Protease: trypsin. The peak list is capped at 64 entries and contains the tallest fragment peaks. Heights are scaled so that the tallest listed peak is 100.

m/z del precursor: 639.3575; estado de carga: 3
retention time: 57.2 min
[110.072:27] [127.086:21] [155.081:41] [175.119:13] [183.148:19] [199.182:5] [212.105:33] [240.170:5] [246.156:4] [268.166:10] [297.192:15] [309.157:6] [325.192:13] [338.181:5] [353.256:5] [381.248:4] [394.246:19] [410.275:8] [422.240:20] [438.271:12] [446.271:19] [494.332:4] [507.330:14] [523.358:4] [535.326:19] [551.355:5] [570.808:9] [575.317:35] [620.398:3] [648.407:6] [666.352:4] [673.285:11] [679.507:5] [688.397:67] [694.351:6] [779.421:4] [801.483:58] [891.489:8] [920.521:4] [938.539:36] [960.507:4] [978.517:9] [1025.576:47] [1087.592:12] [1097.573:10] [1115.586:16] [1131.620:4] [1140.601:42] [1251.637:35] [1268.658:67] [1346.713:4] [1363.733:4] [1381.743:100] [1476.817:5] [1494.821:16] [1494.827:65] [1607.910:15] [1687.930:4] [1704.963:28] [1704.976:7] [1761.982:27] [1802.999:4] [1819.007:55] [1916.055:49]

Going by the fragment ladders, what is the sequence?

In neutral form, the 3+ precursor at m/z 639.3575 has a mass of 1915.051 Da.

In the y series, reading runs from the C-terminus and begins at water plus a proton (19.018):
y1 175.119: +156.101 = R
y2 246.156: +71.037 = A
y4 446.271: +200.115 = a gap consistent with L/I + S, or T + V
y5 575.317: +129.046 = E
y6 688.397: +113.080 = L/I
y7 801.483: +113.086 = L/I
y8 938.539: +137.056 = H
y9 1025.576: +87.037 = S
y10 1140.601: +115.025 = D
y11 1268.658: +128.057 = Q
y12 1381.743: +113.085 = L/I
y13 1494.827: +113.084 = L/I
y14 1607.910: +113.083 = L/I
y15 1704.963: +97.053 = P
y16 1761.982: +57.019 = G
y17 1819.007: +57.025 = G
Between the last y ion and the whole peptide (MH+): 97.05 = P

b series | from N-terminus | start H+ (1.007):
b2 155.081: +154.074 = a gap consistent with G + P
b3 212.105: +57.024 = G
b4 309.157: +97.052 = P
b5 422.240: +113.083 = L/I
b6 535.326: +113.086 = L/I
b7 648.407: +113.081 = L/I
b9 891.489: +243.082 = a gap consistent with D + Q, or E + N, or G + W
b10 978.517: +87.028 = S
b11 1115.586: +137.069 = H

Putting the steps together: PGGPLLLQDSHLLE<200.115>AR. This is not a full sequence. Mass does not tell L from I, so L stands for either.

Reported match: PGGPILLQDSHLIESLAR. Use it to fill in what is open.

200.115: SL, 200.116 by calculation
Total: 1915.053 Da calculated, 1915.051 Da from the precursor.

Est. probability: 0.99
Labelled peaks:
H immonium 110.072
a2 127.086
b2 155.081
y1 175.119
b3 212.105
y2 246.156
int(GPI) 268.166
b4 309.157
int(SHL) 338.181
int(GPIL) 381.248
a5 394.246
b5 422.240
y4 446.271
a6 507.330
b6 535.326
y10^2 570.808
y5 575.317
b7 648.407
y6 688.397
b15^2 779.421
y7 801.483
b9 891.489
y8-18 920.521
y8 938.539
b10-18 960.507
b10 978.517
y9 1025.576
a11 1087.592
b11-18 1097.573
b11 1115.586
y10 1140.601
y11-17 1251.637
y11 1268.658
y12-18 1363.733
y12 1381.743
y13-18 1476.817
y13 1494.827
y14 1607.910
y15-17 1687.930
y15 1704.963
y16 1761.982
y17 1819.007
precursor 1916.055